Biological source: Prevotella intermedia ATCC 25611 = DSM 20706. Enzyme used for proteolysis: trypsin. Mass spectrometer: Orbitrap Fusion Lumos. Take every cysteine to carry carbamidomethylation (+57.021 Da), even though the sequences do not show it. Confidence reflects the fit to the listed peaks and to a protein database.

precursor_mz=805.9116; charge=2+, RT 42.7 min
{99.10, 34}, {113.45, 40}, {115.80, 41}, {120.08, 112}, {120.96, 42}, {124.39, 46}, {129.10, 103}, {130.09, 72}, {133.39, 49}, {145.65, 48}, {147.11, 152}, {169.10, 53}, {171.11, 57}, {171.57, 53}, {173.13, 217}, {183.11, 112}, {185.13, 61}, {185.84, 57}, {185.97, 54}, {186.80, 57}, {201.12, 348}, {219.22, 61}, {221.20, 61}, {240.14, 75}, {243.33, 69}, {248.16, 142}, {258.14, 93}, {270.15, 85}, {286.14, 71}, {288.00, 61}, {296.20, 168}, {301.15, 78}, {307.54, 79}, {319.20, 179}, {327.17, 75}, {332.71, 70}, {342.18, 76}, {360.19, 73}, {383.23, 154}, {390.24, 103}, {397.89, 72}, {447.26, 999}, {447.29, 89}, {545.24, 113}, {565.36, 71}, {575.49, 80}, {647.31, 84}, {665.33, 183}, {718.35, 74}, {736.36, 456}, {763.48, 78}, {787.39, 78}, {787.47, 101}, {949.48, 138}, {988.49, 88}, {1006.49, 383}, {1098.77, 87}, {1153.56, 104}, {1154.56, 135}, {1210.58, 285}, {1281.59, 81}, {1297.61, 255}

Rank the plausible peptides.
ISLSGFGNVAW[+31.9898]GAATK
Probability correct: 90%
Competing matches: nothing close

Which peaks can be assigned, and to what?
120.08: F immonium; 129.10: y1-H2O; 130.09: y1-NH3; 147.11: y1; 171.11: int. VA; 173.13: a2; 183.11: b2-H2O; 201.12: b2; 240.14: int. LSG-H2O; 248.16: y2; 258.14: int. LSG; 296.20: b3-H2O; 301.15: int. GAAT; 319.20: y3; 342.18: int. GNVA; 383.23: b4-H2O; 390.24: y4; 447.26: y5; 647.31: y6-H2O; 665.33: y6; 718.35: y7-H2O; 736.36: y7; 949.48: y9; 988.49: y10-H2O; 1006.49: y10; 1153.56: y11; 1154.56: y11 isotope; 1210.58: y12; 1297.61: y13

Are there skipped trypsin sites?
No.

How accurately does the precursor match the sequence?
Compared with the calculated m/z (805.9123), the error amounts to -0.9 ppm.